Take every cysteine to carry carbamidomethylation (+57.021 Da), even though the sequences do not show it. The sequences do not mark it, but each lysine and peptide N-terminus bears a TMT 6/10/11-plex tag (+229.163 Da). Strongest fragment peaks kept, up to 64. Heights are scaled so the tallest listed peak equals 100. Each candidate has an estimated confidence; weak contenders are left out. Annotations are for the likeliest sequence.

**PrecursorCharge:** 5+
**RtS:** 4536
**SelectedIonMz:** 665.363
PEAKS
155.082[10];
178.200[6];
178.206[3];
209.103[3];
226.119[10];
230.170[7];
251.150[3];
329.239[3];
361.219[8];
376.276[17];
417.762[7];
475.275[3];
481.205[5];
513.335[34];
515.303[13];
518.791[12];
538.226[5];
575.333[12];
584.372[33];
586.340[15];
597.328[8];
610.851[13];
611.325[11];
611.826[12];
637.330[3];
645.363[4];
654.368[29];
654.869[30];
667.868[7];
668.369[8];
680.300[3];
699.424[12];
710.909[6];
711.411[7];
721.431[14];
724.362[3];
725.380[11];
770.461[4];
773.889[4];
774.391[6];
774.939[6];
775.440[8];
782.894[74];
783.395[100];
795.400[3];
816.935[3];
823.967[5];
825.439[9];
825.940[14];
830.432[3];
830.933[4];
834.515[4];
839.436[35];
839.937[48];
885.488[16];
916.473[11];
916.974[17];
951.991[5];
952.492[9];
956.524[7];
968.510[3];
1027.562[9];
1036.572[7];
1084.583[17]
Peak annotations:
376.28 → y1
513.34 → y2
584.37 → y3
721.43 → y4
361.22 → y4^2+
834.52 → y5
417.76 → y5^2+
475.28 → y6^2+
1036.57 → y7
518.79 → y7^2+
575.33 → y8^2+
610.85 → y9^2+
654.37 → y10^2+
710.91 → y11^2+
774.94 → y13^2+
329.24 → b1
515.30 → b3
586.34 → b4
699.42 → b5
770.46 → b6
885.49 → b7
956.52 → b8
1027.56 → b9
1084.58 → b10
611.33 → b11^2+
667.87 → b12^2+
725.38 → b13^2+
782.89 → b14^2+
839.44 → b15^2+
916.47 → b17^2+
951.99 → b18^2+
645.36 → y10-H2O^2+
773.89 → b14-H2O^2+
830.43 → b15-H2O^2+
155.08 → int. PG
209.10 → int. HA
226.12 → int. PGA
251.15 → int. HL
481.21 → int. HLDD
230.17 → whole tag
611.83 → b11^2+ isotope
654.87 → y10^2+ isotope
668.37 → b12^2+ isotope
711.41 → y11^2+ isotope
774.39 → b14-H2O^2+ isotope
775.44 → y13^2+ isotope
783.40 → b14^2+ isotope
830.93 → b15-H2O^2+ isotope
839.94 → b15^2+ isotope
916.97 → b17^2+ isotope
952.49 → b18^2+ isotope
Putative peptide: VADALAN[Deamidated]AAGHLDDLPGALSALSDLHAHK (confident, 99%)
Mods: deamidation on N7; Chemical formula: C140[13C]8H238N38[15N]2O46; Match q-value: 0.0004; Precursor neutral mass: 3321.779 Da; Residues whose order the peaks leave open: A2-D3

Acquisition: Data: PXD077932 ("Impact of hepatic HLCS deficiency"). Sample species: Mus musculus. Recorded for this sample: run type: fraction series; material: liver; genotype: Hlcs floxed; time: 24 h fasted; tmt mix: eGFP-injected control and iCre-injected Hlcs liver knockout; fraction: 9. Protease for the digest: trypsin. For these measurements the instrument was Orbitrap Fusion Lumos and fragmentation was done by HCD.